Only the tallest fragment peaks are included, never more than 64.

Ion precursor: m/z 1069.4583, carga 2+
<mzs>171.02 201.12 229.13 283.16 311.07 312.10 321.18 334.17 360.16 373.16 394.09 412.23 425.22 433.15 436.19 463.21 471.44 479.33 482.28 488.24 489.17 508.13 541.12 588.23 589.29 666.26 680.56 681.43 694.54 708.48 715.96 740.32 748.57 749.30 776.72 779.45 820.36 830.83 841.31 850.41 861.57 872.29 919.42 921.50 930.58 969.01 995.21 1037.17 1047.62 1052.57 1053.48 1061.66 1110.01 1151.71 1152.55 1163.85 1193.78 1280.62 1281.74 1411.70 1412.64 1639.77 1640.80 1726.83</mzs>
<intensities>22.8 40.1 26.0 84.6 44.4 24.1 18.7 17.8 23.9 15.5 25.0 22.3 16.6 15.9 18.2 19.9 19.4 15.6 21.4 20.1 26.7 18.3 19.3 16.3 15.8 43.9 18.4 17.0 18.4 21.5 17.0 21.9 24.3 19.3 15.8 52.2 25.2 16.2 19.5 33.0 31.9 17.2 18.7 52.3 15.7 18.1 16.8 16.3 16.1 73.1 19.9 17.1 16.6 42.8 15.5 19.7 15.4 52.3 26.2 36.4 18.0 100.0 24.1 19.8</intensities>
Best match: YFTSPMMEVMAAIDDDSSK (near certain, 99%)
Modifications: none; Formula: C91H140N20O33S3; Bonds covered: 13 of 18; Protein: Flagellar biosynthesis protein FlhF (Ccel_2030, B8I3N3); Taxon: Ruminiclostridium cellulolyticum
Ion assignments: y3 321.18, y4 436.19, y6 666.26, y7 779.45, y8 850.41, y9 921.50, y10 1052.57, y11 1151.71, y12 1280.62, y13 1411.70, y15 1639.77, y15^2 820.36, y16 1726.83, b2 311.07, b3 412.23, b4-NH3 482.28, a2 283.16, y10 isotope 1053.48, y11 isotope 1152.55, y12 isotope 1281.74, y13 isotope 1412.64, y15 isotope 1640.80

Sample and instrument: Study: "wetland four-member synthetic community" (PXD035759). Sample details: organism: Ruminiclostridium cellulolyticum + Desulfovibrio vulgaris + Methanospirillum hungatei + Methanosaeta concilii; strain: H10 + Hildenborough + JF-1 + GP6; material: cells (quad-culture cell pellet); medium: modified VM medium with 10 g/L cellulose. Cleavage enzyme: trypsin. How were the spectra acquired? On LTQ Orbitrap Elite, using HCD. Fragment masses are of low resolution, good to about 0.5 m/z.